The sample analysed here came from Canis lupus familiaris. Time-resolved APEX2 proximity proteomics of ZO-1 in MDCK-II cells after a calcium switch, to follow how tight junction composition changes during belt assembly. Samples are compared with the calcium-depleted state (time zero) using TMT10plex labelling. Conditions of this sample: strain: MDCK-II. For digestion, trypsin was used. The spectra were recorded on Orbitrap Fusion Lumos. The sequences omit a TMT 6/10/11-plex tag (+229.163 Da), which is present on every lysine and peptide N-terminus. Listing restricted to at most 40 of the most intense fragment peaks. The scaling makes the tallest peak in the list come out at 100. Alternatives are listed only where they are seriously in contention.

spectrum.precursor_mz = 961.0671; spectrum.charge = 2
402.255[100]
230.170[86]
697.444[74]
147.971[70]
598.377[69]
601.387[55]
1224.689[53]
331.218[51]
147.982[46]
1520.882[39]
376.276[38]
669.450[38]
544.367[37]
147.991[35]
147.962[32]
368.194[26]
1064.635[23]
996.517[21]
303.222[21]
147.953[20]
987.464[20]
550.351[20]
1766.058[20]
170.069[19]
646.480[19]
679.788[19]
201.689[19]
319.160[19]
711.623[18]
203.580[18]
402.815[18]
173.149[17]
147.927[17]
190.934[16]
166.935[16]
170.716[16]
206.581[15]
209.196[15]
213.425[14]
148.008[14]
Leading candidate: TAPVVPAAQQQGPAK (confidence 0.99)
Modified residues: only the fixed ones | Calculated monoisotopic mass: 1920.1198 Da | Precursor mass error: -0.1 ppm | Matched intensity: 52% | Bond coverage: 8 of 14 | Taxon: Canis lupus | Measured neutral mass: 1920.120 Da
Peak assignments:
mz,ion
376.276,y1
544.367,y3
601.387,y4
1224.689,y10
331.218,b1
402.255,b2
598.377,b4
697.444,b5
1064.635,b9
303.222,a1
669.450,a5
368.194,internal PAAQ
230.170,cleaved tag